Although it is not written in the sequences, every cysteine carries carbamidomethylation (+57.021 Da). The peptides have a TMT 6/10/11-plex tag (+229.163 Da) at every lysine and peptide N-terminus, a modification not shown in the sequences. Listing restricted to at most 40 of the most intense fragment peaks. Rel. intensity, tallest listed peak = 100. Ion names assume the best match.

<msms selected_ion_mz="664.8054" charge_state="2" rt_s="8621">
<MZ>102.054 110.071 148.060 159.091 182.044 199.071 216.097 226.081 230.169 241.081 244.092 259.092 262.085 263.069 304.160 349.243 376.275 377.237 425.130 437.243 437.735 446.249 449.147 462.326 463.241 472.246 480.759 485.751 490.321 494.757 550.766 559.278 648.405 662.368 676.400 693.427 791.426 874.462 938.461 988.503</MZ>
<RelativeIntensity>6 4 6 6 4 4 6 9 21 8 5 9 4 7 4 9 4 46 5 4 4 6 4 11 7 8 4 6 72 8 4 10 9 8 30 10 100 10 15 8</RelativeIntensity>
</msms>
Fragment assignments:
y1: 148.060
b1: 377.237
b2: 490.321
b3: 676.400
b4: 791.426
b5: 938.461
y2-18: 259.092
b5-64: 874.462
b6-64: 988.503
a1: 349.243
a2: 462.326
a3: 648.405
internal-NE-28: 216.097
internal-NE-18: 226.081
internal-NE: 244.092
internal-M(ox)N: 262.085
internal-DM(ox): 263.069
internal-WDM(ox): 449.147
E immonium: 102.054
W immonium: 159.091
tag ion: 230.169
Best match: FIWDM(ox)NEE
Reliability: near certain, 99%
Molecular formula: C57[13C]4H86N11[15N]O19S
Theoretical neutral mass: 1327.5957 Da
Explained intensity: 78%
Protein match: Sulfotransferase (LOC101091113, A0ABI7XJ22)
Location: 301-308
Protein's organism: Felis catus
Stretches of unproven order: N6-E7

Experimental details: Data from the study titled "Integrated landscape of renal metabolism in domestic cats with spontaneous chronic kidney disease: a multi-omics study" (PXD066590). Source organism: Felis catus. Sample details: material: kidney cortex. Cleavage enzyme: trypsin. The spectra were recorded on Orbitrap Fusion Lumos.